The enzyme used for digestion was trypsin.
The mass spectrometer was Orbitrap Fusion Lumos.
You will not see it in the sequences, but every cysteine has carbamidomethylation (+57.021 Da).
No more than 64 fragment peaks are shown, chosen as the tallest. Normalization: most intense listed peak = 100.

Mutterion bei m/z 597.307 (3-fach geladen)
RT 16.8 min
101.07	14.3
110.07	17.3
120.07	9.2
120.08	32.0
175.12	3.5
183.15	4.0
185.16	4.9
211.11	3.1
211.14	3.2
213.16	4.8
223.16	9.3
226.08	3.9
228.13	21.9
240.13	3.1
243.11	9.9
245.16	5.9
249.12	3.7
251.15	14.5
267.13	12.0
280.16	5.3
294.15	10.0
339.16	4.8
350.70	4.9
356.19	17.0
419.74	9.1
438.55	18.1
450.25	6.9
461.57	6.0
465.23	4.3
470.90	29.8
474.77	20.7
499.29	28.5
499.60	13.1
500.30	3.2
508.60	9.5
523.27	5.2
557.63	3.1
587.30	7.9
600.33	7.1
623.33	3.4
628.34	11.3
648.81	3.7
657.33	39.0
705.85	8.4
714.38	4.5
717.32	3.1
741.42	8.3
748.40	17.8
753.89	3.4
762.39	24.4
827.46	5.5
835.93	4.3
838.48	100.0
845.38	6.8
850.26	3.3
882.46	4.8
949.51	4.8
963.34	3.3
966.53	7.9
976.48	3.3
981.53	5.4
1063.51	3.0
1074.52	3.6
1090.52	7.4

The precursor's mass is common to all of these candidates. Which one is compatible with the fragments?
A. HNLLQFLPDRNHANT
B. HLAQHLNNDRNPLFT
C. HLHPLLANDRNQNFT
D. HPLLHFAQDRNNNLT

Final answer: B, HLAQHLNNDRNPLFT. Matched fragment ions of the b and y series: 2 for A, 13 for B, 5 for C and 2 for D.

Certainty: 99%
Labelled peaks: [(101.07, "imm Q"), (110.07, "imm H"), (120.07, "y(1)"), (120.08, "imm F"), (223.16, "a(2)"), (249.12, "y(2)-H2O"), (251.15, "b(2)"), (267.13, "y(2)"), (294.15, "b(5)^2+"), (350.70, "b(6)^2+"), (450.25, "b(4)"), (587.30, "b(5)"), (648.81, "b(11)-NH3^2+"), (657.33, "b(11)^2+"), (705.85, "b(12)^2+"), (753.89, "b(13)-NH3^2+"), (762.39, "b(13)^2+"), (835.93, "b(14)^2+"), (976.48, "y(8)"), (1090.52, "y(9)")]